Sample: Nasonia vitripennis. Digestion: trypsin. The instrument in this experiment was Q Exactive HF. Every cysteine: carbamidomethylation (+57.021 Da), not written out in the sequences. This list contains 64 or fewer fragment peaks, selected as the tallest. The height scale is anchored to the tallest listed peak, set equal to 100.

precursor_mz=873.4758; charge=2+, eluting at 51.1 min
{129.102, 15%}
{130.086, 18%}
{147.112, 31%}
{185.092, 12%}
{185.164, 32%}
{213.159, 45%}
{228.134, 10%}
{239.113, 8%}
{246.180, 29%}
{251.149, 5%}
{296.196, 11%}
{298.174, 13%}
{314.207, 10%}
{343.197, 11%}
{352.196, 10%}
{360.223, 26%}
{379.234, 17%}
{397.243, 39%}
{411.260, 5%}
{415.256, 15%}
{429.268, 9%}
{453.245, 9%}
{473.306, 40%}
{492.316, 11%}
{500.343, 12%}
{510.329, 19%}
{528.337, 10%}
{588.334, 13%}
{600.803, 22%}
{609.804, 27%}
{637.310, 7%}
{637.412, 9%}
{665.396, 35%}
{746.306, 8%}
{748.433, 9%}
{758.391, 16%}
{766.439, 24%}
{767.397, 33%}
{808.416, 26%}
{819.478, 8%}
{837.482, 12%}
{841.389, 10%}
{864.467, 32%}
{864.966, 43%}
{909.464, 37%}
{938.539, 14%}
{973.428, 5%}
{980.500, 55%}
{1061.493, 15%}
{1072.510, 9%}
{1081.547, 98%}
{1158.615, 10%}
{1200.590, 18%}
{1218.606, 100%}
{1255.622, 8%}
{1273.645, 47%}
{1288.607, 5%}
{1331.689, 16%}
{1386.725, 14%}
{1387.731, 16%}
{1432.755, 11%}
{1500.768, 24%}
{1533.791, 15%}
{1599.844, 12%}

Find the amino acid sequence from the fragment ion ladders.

The precursor at m/z 873.4758 with charge 2+ has a neutral mass of 1744.937 Da.

y series, C-terminal residue first, counted from water plus a proton (19.018):
y1 147.112: +128.094 = K
y2 246.180: +99.068 = V
y3 360.223: +114.043 = N
y4 473.306: +113.083 = L/I
y5 588.334: +115.028 = D
y7 808.416: +220.082 = a gap, perhaps G + Y
y8 909.464: +101.048 = T
y9 980.500: +71.036 = A
y10 1081.547: +101.047 = T
y11 1218.606: +137.059 = H
y12 1331.689: +113.083 = L/I
y13 1432.755: +101.066 = T
y14 1533.791: +101.036 = T
From the end of the y ladder to the whole peptide (MH+): 212.15 = a gap, perhaps L/I + V

b ions read from the N-terminal end; the starting point is a proton (1.007):
b2 213.159: +212.152 = a gap, perhaps L/I + V
b3 314.207: +101.048 = T
b4 415.256: +101.049 = T
b5 528.337: +113.081 = L/I
b6 665.396: +137.059 = H
b7 766.439: +101.043 = T
b8 837.482: +71.043 = A
b9 938.539: +101.057 = T
b11 1158.615: +220.076 = a gap, perhaps G + Y
b12 1273.645: +115.030 = D
b13 1386.725: +113.080 = L/I
b14 1500.768: +114.043 = N
b15 1599.844: +99.076 = V
The whole peptide (MH+ - H2O) lies 128.09 above the last b ion, matching K

So far the sequence reads [212.152]TTLHTAT[220.076]DLNVK, with masses in place of the unread parts. Mass does not tell L from I, so L stands for either.

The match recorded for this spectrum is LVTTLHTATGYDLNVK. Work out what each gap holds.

212.152: LV, 212.152 by calculation
220.076: GY, 220.085 by calculation
Total: 1744.936 Da calculated, 1744.937 Da from the precursor.

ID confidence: confident
Fragment ions: y11 1218.606; y10 1081.547; y9 980.500; b12 1273.645; b2 213.159; precursor-NH3^2 864.966; y4 473.306; b4-H2O 397.243; y8 909.464; b6 665.396; y14^2 767.397; a2 185.164; precursor-H2O^2 864.467; y1 147.112; y2 246.180; y11^2 609.804; y7 808.416; y3 360.223; b14 1500.768; b7 766.439; y11-H2O^2 600.803; b5-H2O 510.329; y1-NH3 130.086; y11-H2O 1200.590; y12 1331.689; b13 isotope 1387.731; y14-H2O^2 758.391; b4 415.256; y14 1533.791; y1-H2O 129.102; b9 938.539; b13 1386.725; y5 588.334; a5 500.343; b8 837.482; b15 1599.844; y3-NH3 343.197; b3-H2O 296.196; y13 1432.755; internal-LN 228.134; b11 1158.615; b3 314.207; internal-TLH 352.196; b5 528.337; internal-TTLH 453.245; b7-H2O 748.433; b12-H2O 1255.622; b8-H2O 819.478; internal-HT 239.113; internal-LH 251.149